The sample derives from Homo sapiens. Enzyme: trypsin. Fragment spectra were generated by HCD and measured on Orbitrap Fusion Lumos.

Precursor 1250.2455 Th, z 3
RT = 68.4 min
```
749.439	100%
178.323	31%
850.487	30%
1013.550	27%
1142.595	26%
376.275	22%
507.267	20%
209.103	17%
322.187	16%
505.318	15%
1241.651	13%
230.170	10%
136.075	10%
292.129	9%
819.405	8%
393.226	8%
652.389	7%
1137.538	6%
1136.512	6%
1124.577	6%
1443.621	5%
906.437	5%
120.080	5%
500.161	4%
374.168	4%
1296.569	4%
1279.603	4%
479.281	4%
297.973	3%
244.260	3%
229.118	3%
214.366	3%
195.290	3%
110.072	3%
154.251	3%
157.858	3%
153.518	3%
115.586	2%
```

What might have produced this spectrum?
AHIANPSGASTEC[+57.0215]FVTDNADGTYQVEYTPFEK[+229.1629] - 0.99

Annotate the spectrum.
110.072 imm(H)
120.080 imm(F)
136.075 imm(Y)
209.103 b2
229.118 internal-VE
230.170 whole tag
292.129 internal-YQ
322.187 b3
374.168 internal-PFE
376.275 y1
393.226 b4
505.318 y2
507.267 b5
652.389 y3
749.439 y4
819.405 b9
850.487 y5
906.437 b10
1013.550 y6
1124.577 y7-H2O
1136.512 b12
1142.595 y7
1241.651 y8
1296.569 b13
1443.621 b14

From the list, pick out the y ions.
y1, y2, y3, y4, y5, y6, y7 and y8.

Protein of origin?
Filamin-B (FLNB, O75369), residues 1268 to 1299.

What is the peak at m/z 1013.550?
The signal at m/z 1013.550 corresponds to y6, namely the last 6 residues (YTPFEK), charge 1+.